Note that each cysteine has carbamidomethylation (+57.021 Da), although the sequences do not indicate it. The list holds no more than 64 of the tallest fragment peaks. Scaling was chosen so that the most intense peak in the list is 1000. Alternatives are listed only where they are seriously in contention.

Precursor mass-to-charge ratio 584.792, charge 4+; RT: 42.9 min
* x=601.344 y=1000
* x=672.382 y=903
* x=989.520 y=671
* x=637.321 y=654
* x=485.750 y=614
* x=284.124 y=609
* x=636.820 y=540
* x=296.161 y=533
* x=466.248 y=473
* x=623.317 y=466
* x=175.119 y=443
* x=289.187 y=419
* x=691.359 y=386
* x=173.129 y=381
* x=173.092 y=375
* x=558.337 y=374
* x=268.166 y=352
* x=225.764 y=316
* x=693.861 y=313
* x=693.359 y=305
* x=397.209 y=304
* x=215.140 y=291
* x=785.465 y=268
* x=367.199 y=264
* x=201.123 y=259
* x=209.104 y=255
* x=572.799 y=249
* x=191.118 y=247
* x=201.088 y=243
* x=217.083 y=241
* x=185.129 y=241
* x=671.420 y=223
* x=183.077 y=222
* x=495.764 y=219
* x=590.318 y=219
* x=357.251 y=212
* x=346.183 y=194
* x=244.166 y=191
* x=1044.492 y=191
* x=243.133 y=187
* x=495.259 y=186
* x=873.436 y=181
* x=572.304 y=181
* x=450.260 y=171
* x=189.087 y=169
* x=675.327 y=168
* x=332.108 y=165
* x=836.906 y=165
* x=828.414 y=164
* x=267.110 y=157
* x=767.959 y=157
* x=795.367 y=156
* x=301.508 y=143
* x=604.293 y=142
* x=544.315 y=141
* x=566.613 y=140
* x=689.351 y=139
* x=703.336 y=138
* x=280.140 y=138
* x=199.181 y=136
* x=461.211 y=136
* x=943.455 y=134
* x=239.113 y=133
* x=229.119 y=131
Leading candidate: EALAAAHESLDALTDHTSVDAAK
Chance of being right: 90%
Modified residues: none; Formula: C98H158N28O38; Calculated mass: 2335.1292 Da; Matched intensity: 22%; Cleavages seen: 8 of 22; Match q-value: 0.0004; Order not shown by the fragments: E1-A2, L3-H7, E8-L13, S18-D20, A21-K23
Assigned peaks: 173.092 = a2, 183.077 = b2-H2O, 201.088 = b2, 201.123 = y2-NH3, 280.140 = internal AAH, 289.187 = y3, 296.161 = b3-H2O, 346.183 = y7 2+, 367.199 = b4-H2O, 572.304 = y6-H2O, 590.318 = y6, 691.359 = y7, 828.414 = y8, 836.906 = y16 2+, 943.455 = y9, 1044.492 = y10

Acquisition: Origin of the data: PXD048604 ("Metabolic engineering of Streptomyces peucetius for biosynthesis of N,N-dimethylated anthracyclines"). organism=Streptomyces peucetius subsp. caesius. The proteins had been digested by trypsin. Fragmentation by HCD; spectra measured on Q Exactive HF.